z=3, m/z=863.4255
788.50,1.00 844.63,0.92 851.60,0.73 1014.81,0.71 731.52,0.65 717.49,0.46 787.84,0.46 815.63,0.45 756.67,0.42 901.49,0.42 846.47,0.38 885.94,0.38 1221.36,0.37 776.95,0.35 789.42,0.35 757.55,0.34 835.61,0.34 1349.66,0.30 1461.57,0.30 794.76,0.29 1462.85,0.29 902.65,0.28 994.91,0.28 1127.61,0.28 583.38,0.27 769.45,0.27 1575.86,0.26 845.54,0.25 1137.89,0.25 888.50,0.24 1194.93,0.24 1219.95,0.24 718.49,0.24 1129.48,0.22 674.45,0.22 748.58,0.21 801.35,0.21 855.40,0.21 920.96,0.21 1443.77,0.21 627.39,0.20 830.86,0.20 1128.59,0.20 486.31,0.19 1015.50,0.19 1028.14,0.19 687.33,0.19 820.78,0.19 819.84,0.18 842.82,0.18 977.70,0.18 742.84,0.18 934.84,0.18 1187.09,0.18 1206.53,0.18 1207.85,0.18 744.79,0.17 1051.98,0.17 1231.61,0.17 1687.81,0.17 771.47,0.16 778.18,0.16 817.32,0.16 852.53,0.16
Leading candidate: GNGGTDVFNAGAGDDIIIINNDNLAK
Confidence: good
Not ruled out: nothing close
Formula: C109H174N32O41
Precursor mass error: +1.3 ppm
Explained intensity: 42%
Cleavages seen: 9 of 25
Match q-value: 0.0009
Precursor neutral mass: 2587.255 Da
Residues the ladder does not order: G1-V7, N9-I16, N21-N23, L24-A25
Peaks accounted for: y7 at 788.50, b18^2 at 844.63, y9 or b21^2 at 1014.81, b16^2 at 731.52, b17^2 at 787.84, y8 at 901.49, b25^2 at 1221.36, y7 13C at 789.42, b18-18^2 at 835.61, b16 at 1461.57, y8 13C at 902.65, y19^2 at 994.91, y10 at 1127.61, b7-18 at 583.38, b23^2 at 1129.48, y6 at 674.45, y18^2 at 920.96, y10 13C at 1128.59, b18 at 1687.81, y7-17 at 771.47

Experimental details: Species in the dataset: Bathymodiolus thermophilus and Bathymodiolus azoricus. Recorded for this sample: material: gill tissue. Proteolysis: trypsin. Fragment m/z values are accurate only to about 0.5.